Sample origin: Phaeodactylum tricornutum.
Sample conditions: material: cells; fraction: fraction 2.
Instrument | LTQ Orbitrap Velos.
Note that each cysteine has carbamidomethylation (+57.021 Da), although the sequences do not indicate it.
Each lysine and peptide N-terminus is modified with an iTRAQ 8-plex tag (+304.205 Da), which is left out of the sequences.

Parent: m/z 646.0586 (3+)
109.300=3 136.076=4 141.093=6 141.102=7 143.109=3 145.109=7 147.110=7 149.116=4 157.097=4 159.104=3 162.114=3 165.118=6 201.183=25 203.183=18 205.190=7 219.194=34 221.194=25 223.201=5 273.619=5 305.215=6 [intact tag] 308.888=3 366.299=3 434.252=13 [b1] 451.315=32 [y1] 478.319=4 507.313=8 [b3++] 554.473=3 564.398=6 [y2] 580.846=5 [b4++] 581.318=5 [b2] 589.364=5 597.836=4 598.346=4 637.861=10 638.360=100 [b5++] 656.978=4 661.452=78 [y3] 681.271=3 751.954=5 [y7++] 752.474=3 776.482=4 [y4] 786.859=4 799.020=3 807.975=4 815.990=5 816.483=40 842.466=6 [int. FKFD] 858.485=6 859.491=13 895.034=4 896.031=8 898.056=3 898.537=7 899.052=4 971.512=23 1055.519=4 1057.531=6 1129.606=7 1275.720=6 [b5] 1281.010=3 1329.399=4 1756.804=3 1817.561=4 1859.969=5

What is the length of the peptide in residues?
8 amino acid residues.

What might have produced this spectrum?
EFKFDPLK [99%]

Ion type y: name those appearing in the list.
y1, y2, y3, y4 and y7.